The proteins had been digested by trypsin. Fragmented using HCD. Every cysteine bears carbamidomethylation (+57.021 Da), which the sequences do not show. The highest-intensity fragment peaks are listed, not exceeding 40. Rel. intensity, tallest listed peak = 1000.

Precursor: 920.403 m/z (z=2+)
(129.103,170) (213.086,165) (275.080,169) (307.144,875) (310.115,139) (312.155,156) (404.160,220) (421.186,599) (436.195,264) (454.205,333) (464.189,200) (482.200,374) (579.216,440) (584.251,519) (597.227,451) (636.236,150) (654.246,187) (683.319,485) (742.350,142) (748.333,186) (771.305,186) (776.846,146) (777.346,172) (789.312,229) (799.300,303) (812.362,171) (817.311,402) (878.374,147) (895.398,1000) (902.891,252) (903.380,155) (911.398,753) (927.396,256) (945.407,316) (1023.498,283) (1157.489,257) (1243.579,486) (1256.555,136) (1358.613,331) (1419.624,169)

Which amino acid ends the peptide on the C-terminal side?
Residue: lysine (K).

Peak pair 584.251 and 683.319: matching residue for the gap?
The step is 99.068; valine (V) has residue mass 99.068 and matches it.

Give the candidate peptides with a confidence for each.
* ESAGHDGYKPDVYNCK (99%)

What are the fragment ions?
{"y1-H2O": 129.103, "internal PD": 213.086, "internal NC": 275.080, "y2": 307.144, "internal GHD": 310.115, "internal PDV": 312.155, "y3-NH3": 404.160, "y3": 421.186, "a5": 454.205, "b5-H2O": 464.189, "b5": 482.200, "b6-H2O": 579.216, "y4": 584.251, "b6": 597.227, "b7-H2O": 636.236, "b7": 654.246, "y5": 683.319, "y12^2+": 748.333, "y13^2+": 776.846, "y13^2+ M+1": 777.346, "a8": 789.312, "b8-H2O": 799.300, "y14^2+": 812.362, "b8": 817.311, "y7-NH3": 878.374, "y7": 895.398, "precursor-H2O^2+": 911.398, "b9-H2O": 927.396, "b9": 945.407, "y8": 1023.498, "b11": 1157.489, "y10": 1243.579, "b12": 1256.555, "y11": 1358.613, "b13": 1419.624}

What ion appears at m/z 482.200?
You are looking at b5 at m/z 482.200, which corresponds to the first 5 residues (ESAGH), charge 1+.

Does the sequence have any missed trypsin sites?
Zero missed sites.